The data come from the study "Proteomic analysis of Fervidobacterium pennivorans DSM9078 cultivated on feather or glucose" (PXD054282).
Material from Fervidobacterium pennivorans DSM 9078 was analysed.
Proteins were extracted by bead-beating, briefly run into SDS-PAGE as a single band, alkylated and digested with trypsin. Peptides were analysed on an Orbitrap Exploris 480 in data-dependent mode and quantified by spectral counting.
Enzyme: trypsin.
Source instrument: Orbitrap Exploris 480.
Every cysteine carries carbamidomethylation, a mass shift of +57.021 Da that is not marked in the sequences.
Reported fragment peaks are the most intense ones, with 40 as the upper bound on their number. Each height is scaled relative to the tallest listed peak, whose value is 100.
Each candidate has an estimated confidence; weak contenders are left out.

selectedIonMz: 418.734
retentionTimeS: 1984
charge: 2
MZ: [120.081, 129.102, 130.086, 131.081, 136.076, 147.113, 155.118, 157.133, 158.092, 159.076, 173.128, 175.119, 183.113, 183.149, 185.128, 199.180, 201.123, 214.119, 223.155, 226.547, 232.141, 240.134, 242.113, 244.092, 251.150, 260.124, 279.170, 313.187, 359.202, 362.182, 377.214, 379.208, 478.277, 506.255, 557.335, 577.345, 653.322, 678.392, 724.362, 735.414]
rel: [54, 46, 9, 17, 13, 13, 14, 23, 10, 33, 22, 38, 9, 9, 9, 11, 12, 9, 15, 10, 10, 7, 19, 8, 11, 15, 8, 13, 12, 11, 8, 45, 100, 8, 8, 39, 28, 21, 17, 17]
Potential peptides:
#1 TGTVVFGR, probability 99%
Modified residues: none
Monoisotopic mass: 835.4552 Da
Intensity explained: 62%
Cleavages seen: 7 of 7
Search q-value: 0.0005
Protein: Flagellar P-ring protein (flgI, H9UCC1)
Protein positions: 261-268
Protein's organism: Fervidobacterium pennivorans
What each peak is:
ion	m/z
y1	175.119
y2	232.141
y3	379.208
y4	478.277
y5	577.345
y6	678.392
y7	735.414
b2	159.076
b3	260.124
y1-NH3	158.092
y3-NH3	362.182
y7-H2O²⁺	359.202
b3-H2O	242.113
a2	131.081
internal TV-CO	173.128
internal TV-H2O	183.113
internal TV	201.123
immonium F	120.081